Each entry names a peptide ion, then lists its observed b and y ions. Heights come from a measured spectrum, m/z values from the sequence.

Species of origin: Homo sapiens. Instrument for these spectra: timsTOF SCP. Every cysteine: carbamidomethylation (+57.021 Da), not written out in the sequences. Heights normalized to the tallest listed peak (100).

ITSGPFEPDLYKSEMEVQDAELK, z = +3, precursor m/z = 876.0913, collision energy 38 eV
260.20 80 y2
302.17 75 b3
359.19 100 b4
460.28 66 y4
575.30 41 y5
603.31 77 b6
639.80 63 y11^2+
674.84 42 b12^2+
703.36 72 y6
703.85 71 y12^2+
732.36 33 b7
782.88 82 b14^2+
802.43 63 y7
848.40 69 b15^2+
899.43 51 y15^2+
931.47 16 y8
947.96 72 y16^2+
1012.48 37 y17^2+
1057.52 51 b10
1062.51 26 y9
1086.01 90 y18^2+
1134.54 47 y19^2+
1163.05 58 y20^2+
1206.57 74 y21^2+
1220.58 36 b11
1257.09 54 y22^2+

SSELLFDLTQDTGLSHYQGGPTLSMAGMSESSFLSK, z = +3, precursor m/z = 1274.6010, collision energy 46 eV
304.11 55 b3
347.23 20 y3
417.20 71 b4
530.28 96 b5
668.36 77 y6
677.35 41 b6
792.38 71 b7
884.44 56 y8
905.46 51 b8
1006.51 40 b9
1015.48 48 y9
1236.58 64 y24^2+
1274.58 100 y12
1274.61 55 b24^2+
1287.10 81 y25^2+
1573.23 43 y30^2+

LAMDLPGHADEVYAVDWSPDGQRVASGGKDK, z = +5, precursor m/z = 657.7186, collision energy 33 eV
262.14 66 y2
544.28 56 b5
551.80 14 y11^2+
575.76 68 b11^2+
609.32 84 y12^2+
625.30 67 b12^2+
657.84 89 y13^2+
662.35 79 y7
701.36 55 y14^2+
742.35 100 b14^2+
794.40 90 y15^2+
851.91 76 y16^2+
936.96 51 y18^2+
942.44 62 b17^2+
1018.50 65 y19^2+
1034.48 51 b19^2+
1249.59 41 b12